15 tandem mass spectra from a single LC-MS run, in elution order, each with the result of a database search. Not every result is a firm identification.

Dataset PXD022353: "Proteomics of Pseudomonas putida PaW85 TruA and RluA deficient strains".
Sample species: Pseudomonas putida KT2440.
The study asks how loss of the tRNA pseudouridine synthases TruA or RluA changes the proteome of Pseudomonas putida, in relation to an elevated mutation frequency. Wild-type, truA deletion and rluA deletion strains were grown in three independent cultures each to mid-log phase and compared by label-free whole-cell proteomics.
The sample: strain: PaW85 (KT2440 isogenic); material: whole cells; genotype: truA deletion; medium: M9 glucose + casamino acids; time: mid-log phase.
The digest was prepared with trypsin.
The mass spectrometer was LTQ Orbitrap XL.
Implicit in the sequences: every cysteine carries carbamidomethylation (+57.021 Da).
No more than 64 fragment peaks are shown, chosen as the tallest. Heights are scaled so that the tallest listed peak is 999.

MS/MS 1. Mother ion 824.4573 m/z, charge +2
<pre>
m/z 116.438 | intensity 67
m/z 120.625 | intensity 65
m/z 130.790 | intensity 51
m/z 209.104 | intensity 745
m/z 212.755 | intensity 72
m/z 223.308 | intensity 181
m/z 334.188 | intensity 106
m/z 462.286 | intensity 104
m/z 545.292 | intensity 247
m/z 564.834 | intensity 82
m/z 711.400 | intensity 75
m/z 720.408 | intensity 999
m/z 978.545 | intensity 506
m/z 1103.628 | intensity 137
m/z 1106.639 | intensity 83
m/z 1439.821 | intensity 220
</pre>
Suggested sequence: HAPVHKPAHKPAETK
Certainty: probable
Runners-up: -
Mods: none; Error: -0.3 ppm; Measured neutral mass: 1646.900 Da; Residues the ladder does not order: H1-A2, P3-H5, P7-K10, P11-K15
Fragment ions: 545.292 y5+, 978.545 y9+, 1106.639 y10+, 1439.821 y13+, 720.408 y13++, 209.104 b2+, 1103.628 b10+, 711.400 y13-H2O++, 334.188 int PVH, 462.286 int PVHK

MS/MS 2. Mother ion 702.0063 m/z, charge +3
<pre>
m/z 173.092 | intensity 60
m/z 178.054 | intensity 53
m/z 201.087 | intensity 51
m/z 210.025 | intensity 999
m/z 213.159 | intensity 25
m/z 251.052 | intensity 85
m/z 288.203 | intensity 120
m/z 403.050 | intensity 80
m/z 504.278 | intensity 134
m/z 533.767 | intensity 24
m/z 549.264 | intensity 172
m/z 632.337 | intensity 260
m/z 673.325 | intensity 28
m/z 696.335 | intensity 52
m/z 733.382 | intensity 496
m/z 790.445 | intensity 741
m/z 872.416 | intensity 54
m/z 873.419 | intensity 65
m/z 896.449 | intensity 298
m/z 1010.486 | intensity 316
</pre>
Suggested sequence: AEGNHNKETLNYTQSELR
Certainty: probable
Runners-up: -
Mods: none; Error: -0.5 ppm; Measured neutral mass: 2102.997 Da; Residues the ladder does not order: A1-E2, G3-L10, S15-E16, L17-R18
Fragment ions: 288.203 y2+, 504.278 y4+, 632.337 y5+, 733.382 y6+, 896.449 y7+, 1010.486 y8+, 201.087 b2+, 173.092 a2+, 696.335 precursor-NH3+++

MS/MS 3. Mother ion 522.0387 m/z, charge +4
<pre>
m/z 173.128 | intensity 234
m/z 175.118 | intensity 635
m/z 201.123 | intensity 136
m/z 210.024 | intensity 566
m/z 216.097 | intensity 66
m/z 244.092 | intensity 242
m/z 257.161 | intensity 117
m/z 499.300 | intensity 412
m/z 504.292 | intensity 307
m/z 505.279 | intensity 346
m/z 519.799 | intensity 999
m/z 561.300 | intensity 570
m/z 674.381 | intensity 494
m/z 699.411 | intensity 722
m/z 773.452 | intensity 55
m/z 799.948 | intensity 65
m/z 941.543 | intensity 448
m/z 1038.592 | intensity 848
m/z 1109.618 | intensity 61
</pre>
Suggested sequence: LSNTAFVDKAPPAVIEKER
Certainty: confident
Runners-up: -
Mods: none; Error: -0.4 ppm; Measured neutral mass: 2084.126 Da; Residues the ladder does not order: L1-S2, N3-A5, F6-K9, P12-A13, E16-E18
Fragment ions: 175.118 y1+, 561.300 y4+, 674.381 y5+, 773.452 y6+, 941.543 y8+, 1038.592 y9+, 519.799 y9++, 1109.618 y10+, 799.948 y14++, 201.123 b2+, 173.128 a2+, 216.097 int NT

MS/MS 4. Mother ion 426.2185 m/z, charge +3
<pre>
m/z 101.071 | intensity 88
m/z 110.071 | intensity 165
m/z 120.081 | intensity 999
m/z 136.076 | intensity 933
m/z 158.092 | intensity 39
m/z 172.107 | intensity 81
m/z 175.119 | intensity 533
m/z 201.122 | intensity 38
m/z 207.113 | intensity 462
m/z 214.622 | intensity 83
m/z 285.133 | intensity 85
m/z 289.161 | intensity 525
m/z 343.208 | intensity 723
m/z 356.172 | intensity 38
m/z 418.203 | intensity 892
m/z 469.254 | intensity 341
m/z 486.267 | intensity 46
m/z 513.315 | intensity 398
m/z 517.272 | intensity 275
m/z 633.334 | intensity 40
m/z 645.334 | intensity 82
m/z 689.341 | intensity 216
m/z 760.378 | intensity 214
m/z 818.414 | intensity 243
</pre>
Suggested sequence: HFALYGAVEGGR
Certainty: confident
Runners-up: -
Mods: none; Error: -1.8 ppm; Measured neutral mass: 1275.634 Da; Residues the ladder does not order: H1-F2
Fragment ions: 175.119 y1+, 289.161 y3+, 418.203 y4+, 517.272 y5+, 645.334 y7+, 285.133 b2+, 356.172 b3+, 469.254 b4+, 689.341 b6+, 760.378 b7+, 158.092 y1-NH3+, 110.071 H immonium, 120.081 F immonium, 136.076 Y immonium

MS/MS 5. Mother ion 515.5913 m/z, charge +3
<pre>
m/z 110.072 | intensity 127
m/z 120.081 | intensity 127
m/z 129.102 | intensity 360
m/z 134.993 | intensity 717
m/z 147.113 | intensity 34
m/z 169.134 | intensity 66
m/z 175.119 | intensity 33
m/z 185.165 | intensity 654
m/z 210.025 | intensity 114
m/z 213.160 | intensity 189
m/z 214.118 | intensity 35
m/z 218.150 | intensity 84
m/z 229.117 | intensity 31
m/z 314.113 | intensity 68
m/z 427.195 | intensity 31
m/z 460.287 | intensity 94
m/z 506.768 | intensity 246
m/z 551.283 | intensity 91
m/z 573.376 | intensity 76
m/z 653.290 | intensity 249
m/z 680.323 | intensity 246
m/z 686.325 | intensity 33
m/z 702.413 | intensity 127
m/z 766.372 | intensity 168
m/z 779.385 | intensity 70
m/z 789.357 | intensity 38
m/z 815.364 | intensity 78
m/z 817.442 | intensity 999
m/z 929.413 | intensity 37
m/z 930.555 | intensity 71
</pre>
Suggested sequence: HLESEGLVEFADAK
Certainty: probable
Runners-up: -
Mods: none; Error: +0.2 ppm; Measured neutral mass: 1543.752 Da; Residues the ladder does not order: H1-G6, F10-D12
Fragment ions: 147.113 y1+, 218.150 y2+, 551.283 y5+, 680.323 y6+, 779.385 y7+, 653.290 b6+, 766.372 b7+, 129.102 y1-H2O+, 110.072 H immonium, 120.081 F immonium

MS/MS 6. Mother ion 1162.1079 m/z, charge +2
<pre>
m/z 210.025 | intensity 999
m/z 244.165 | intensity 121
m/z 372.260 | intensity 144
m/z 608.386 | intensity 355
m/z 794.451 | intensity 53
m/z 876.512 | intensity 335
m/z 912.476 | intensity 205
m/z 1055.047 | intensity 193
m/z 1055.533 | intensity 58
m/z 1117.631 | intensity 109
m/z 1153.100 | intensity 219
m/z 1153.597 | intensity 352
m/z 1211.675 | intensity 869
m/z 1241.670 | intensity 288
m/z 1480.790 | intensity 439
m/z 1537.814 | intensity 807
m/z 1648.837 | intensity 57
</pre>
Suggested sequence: TIGLDSAQGPAAGNYIADHVKPK
Certainty: probable
Runners-up: -
Mods: none; Error: +1.9 ppm; Measured neutral mass: 2322.201 Da; Residues the ladder does not order: T1-I2, G3-D5, S6-Q8, P10-A12, G13-I16, A17-D18, H19-V20, P22-K23
Fragment ions: 244.165 y2+, 372.260 y3+, 608.386 y5+, 794.451 y7+, 1241.670 y11+, 1480.790 y14+, 1537.814 y15+, 912.476 y18++, 1055.047 y21++, 1648.837 y16-NH3+, 1153.100 precursor-H2O++, 1153.597 precursor-NH3++

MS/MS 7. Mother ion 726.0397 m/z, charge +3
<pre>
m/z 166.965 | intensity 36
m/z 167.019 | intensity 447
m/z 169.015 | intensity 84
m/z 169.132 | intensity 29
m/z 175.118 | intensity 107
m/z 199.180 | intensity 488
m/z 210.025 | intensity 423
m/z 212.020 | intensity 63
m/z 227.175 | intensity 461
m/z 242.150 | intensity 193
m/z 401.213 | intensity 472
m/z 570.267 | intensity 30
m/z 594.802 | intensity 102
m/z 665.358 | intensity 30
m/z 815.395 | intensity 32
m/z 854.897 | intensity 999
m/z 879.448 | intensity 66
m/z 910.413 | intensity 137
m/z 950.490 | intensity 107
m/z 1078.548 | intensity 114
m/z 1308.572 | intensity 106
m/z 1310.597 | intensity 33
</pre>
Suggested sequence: LILQPTAEANFYGKNDPER
Certainty: probable
Runners-up: -
Mods: none; Error: +0.6 ppm; Measured neutral mass: 2175.097 Da; Residues the ladder does not order: L3-Q4, P5-E8, A9-Y12, G13-D16, P17-E18
Fragment ions: 175.118 y1+, 401.213 y3+, 815.395 y7+, 1310.597 y11+, 854.897 y15++, 227.175 b2+, 910.413 y16-NH3++, 879.448 b16-H2O++, 199.180 a2+, 242.150 int LQ

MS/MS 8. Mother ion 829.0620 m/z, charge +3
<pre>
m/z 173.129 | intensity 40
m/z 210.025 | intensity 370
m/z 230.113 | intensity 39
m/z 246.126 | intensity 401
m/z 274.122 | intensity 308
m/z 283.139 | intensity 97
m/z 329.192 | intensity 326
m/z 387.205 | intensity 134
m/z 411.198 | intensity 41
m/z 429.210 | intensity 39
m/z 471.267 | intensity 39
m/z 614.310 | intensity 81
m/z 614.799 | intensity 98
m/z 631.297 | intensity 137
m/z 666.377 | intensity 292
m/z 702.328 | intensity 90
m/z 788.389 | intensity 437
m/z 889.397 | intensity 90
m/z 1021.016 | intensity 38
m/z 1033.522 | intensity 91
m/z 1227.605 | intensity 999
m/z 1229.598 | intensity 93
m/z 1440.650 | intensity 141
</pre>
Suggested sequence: CLLELCKQPDAMTHPDGMQIK
Certainty: probable
Runners-up: -
Mods: only the fixed ones; Error: +0.3 ppm; Measured neutral mass: 2484.164 Da; Residues the ladder does not order: C1-L2, E4-Q8, P9-D10, A11-H14, P15-K21
Fragment ions: 788.389 y7+, 614.799 y11++, 1440.650 y13+, 274.122 b2+, 387.205 b3+, 889.397 b15-NH3++, 246.126 a2+

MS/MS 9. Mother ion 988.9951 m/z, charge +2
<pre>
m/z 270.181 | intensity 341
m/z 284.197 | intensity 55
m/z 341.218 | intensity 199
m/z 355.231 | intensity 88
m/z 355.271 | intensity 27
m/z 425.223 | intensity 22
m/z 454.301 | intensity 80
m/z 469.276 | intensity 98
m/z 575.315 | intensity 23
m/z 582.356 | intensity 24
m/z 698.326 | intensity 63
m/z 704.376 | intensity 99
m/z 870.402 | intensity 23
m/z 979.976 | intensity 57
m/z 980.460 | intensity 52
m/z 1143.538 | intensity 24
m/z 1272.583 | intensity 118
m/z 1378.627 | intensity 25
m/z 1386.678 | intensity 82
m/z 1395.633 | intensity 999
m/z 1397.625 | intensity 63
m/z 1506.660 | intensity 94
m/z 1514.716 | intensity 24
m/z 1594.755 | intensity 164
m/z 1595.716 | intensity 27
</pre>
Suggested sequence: VGIIAQPNWQSKDDFMK
Certainty: probable
Runners-up: -
Mods: none; Error: -3.5 ppm; Measured neutral mass: 1975.976 Da; Residues the ladder does not order: V1-I3, P7-Q10, S11-D14, F15-K17
Fragment ions: 425.223 y3+, 870.402 y7+, 1395.633 y11+, 698.326 y11++, 1594.755 y13+, 270.181 b3+, 454.301 b5+, 582.356 b6+, 980.460 y8-H2O+, 1378.627 y11-NH3+, 1506.660 y12-NH3+, 979.976 precursor-H2O++, 284.197 int GII, 355.231 int GIIA

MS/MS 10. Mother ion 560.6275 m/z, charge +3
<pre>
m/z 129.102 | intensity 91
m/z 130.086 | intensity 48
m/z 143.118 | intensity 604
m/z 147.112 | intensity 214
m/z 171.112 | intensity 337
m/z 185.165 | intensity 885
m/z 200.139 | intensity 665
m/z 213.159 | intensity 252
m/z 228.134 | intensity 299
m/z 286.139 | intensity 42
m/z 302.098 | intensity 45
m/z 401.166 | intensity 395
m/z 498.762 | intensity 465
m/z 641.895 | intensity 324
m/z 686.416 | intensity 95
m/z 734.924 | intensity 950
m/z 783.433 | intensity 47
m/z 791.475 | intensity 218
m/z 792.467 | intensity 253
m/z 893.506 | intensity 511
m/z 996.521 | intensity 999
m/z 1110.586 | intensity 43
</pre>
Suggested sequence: VADDLGIPHELMLEK
Certainty: probable
Runners-up: -
Mods: none; Error: +0.4 ppm; Measured neutral mass: 1678.861 Da; Residues the ladder does not order: V1-A2, L5-I7, P8-E14
Fragment ions: 147.112 y1+, 996.521 y8+, 498.762 y8++, 171.112 b2+, 286.139 b3+, 401.166 b4+, 129.102 y1-H2O+, 130.086 y1-NH3+, 143.118 a2+, 302.098 int ADD

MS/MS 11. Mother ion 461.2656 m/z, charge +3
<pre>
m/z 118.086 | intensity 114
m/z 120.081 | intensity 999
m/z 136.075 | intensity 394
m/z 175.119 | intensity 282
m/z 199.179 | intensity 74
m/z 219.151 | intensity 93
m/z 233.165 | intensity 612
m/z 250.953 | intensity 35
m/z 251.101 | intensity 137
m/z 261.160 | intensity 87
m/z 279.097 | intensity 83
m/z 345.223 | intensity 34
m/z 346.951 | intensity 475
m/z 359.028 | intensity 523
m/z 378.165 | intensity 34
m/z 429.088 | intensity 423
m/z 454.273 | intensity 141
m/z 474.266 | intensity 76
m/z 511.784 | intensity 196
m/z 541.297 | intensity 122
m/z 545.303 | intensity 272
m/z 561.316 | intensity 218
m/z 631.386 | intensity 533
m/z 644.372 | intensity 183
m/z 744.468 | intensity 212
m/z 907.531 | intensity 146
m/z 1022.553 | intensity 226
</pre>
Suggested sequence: LFVDYLSQLKR
Certainty: confident
Runners-up: -
Mods: none; Error: -1.1 ppm; Measured neutral mass: 1380.775 Da; Residues the ladder does not order: L1-F2, S7-K10
Fragment ions: 175.119 y1+, 631.386 y5+, 744.468 y6+, 907.531 y7+, 454.273 y7++, 1022.553 y8+, 511.784 y8++, 561.316 y9++, 261.160 b2+, 233.165 a2+, 251.101 int DY-CO, 279.097 int DY, 378.165 int VDY, 120.081 F immonium, 136.075 Y immonium

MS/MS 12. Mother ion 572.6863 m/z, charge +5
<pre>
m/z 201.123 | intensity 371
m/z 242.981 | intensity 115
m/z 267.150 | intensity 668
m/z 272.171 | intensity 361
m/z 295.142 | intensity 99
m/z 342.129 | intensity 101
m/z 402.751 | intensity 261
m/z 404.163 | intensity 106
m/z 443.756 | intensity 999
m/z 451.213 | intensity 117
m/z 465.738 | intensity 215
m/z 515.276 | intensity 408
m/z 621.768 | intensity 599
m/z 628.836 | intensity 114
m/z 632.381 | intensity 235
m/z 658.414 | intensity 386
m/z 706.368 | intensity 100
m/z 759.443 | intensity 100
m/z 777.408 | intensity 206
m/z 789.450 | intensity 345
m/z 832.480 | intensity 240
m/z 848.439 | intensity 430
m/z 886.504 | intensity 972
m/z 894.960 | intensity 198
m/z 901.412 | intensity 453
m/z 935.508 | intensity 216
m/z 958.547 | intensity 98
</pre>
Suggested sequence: GIHIDGISHVINFTLPEDPDDYVHR
Certainty: possible
Runners-up: -
Measured neutral mass: 2858.395 Da
Fragment ions: 901.412 y7+, 451.213 y7++, 621.768 y10++, 465.738 b9++, 515.276 b10++, 628.836 b12++, 342.129 int PED

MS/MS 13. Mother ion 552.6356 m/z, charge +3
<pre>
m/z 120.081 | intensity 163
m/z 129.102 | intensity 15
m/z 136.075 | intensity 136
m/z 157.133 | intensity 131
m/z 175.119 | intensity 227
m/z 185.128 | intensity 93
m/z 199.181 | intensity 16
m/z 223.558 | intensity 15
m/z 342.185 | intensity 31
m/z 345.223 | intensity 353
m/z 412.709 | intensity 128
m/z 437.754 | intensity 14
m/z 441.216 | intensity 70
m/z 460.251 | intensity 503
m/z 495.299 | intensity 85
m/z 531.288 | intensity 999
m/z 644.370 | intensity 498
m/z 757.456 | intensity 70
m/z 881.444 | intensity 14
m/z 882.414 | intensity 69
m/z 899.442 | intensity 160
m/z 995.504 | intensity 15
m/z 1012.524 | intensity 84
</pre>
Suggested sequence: MPLWVNTGLLADVAR
Certainty: confident
Runners-up: -
Mods: none; Error: -0.9 ppm; Measured neutral mass: 1654.885 Da; Residues the ladder does not order: M1-L3, W4-G8, V13-A14
Fragment ions: 175.119 y1+, 345.223 y3+, 460.251 y4+, 531.288 y5+, 644.370 y6+, 757.456 y7+, 342.185 b3+, 899.442 b8+, 1012.524 b9+, 882.414 b8-NH3+, 995.504 b9-NH3+, 157.133 int LA-CO, 185.128 int LA

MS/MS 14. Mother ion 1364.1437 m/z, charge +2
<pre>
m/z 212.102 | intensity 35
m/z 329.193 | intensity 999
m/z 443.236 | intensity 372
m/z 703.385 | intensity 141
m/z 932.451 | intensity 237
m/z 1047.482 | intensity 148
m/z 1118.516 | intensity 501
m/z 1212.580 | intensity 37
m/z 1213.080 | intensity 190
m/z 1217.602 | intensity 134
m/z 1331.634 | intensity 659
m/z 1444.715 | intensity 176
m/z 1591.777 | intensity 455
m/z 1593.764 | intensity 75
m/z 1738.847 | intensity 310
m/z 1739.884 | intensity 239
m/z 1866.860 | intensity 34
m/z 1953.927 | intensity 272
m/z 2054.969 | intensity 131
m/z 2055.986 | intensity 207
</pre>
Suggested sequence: TSNPNSATSQFFINVADNDFLNPGR selected as M+1
Certainty: possible
Runners-up: TSDPNSATSQFFINVADNDFLNPGR, possible
Measured neutral mass: 2726.273 Da (M+1 peak)
Fragment ions (first sequence): 329.193 y3+, 443.236 y4+, 703.385 y6+, 932.451 y8+, 1047.482 y9+, 1118.516 y10+, 1217.602 y11+, 1331.634 y12+, 1444.715 y13+, 1591.777 y14+, 1738.847 y15+, 1953.927 y17+, 2054.969 y18+, 1212.580 y22++, 212.102 int NP, 1213.080 y22++ isotope, 2055.986 y18+ isotope

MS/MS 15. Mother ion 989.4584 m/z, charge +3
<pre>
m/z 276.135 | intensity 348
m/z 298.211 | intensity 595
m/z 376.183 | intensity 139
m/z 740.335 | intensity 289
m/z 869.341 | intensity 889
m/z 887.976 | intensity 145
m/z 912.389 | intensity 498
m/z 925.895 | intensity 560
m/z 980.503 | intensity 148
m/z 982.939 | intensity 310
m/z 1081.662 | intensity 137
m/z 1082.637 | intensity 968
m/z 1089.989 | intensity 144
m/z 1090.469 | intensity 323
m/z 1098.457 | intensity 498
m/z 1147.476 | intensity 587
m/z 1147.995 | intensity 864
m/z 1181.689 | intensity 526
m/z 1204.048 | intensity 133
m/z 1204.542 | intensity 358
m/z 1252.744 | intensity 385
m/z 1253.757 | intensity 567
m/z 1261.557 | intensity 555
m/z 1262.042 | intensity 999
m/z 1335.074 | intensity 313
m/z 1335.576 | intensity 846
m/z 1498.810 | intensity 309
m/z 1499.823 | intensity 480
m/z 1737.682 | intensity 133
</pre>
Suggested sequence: LALFDLDNTLLGGDSDHAWGDYLCER
Certainty: probable
Runners-up: -
Mods: only the fixed ones; Error: -0.6 ppm; Measured neutral mass: 2965.353 Da; Residues the ladder does not order: L1-L3, N8-L10, G12-A18, G20-D21, Y22-R26
Fragment ions: 740.335 y5+, 912.389 y7+, 1098.457 y8+, 1737.682 y15+, 869.341 y15++, 925.895 y16++, 1089.989 y19++, 1147.476 y20++, 1204.048 y21++, 1261.557 y22++, 1335.074 y23++, 298.211 b3+, 376.183 int LFD, 1204.542 y21++ isotope, 1335.576 y23++ isotope